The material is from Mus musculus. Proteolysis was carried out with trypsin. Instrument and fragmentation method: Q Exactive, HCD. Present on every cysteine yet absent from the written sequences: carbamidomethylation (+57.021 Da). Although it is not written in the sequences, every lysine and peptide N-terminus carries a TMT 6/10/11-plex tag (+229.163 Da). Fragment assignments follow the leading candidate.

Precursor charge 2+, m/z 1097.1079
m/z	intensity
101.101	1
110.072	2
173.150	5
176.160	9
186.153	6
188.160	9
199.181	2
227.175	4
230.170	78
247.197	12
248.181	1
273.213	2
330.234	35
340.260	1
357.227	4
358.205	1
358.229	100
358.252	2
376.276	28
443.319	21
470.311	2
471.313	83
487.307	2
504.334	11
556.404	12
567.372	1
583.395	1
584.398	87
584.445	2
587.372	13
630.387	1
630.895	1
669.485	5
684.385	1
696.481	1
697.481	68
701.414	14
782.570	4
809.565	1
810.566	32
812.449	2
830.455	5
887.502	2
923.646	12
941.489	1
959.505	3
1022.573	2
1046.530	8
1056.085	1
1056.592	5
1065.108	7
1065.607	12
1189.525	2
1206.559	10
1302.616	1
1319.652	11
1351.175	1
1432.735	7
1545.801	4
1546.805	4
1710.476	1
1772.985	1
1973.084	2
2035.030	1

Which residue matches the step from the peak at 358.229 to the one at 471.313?
They sit 113.084 apart, and that matches leucine or isoleucine (L/I) (residue mass 113.084).

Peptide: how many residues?
Residues: 14.

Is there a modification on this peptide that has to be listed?
Yes. To report: oxidation on M12.

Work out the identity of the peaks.
y1 +K	376.276
y2 +Q	504.334
b1 +Q	358.229
b2 +L	471.313
b3 +L	584.398
b4 +L	697.481
b5 +L	810.566
b6 +L	923.646
y2-NH3	487.307
y3-CH4SO	587.372
y4-CH4SO	701.414
y5-CH4SO	830.455
y6-CH4SO	959.505
y7-CH4SO	1046.530
y8-CH4SO	1206.559
y9-CH4SO	1319.652
y10-CH4SO	1432.735
b3-NH3	567.372
a1	330.234
a2	443.319
a3	556.404
a4	669.485
a5	782.570
precursor-CH4SO^2	1065.108
internal LL-CO	199.181
internal LL	227.175
internal LLL	340.260
intact tag	230.170
precursor-CH4SO^2 iso1	1065.607

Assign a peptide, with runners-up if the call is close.
1) QLLLLLCSEENM(ox)QK (confidence 99%)

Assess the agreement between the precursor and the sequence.
Error +2.8 ppm vs. calculated m/z 1097.1048.

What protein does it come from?
Leucine-rich PPR motif-containing protein, mitochondrial (Lrpprc, Q6PB66), residues 683 to 696.

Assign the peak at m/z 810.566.
You are looking at b5 at m/z 810.566, which corresponds to the first 5 residues (QLLLL), charge 1+.

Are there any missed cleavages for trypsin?
None present.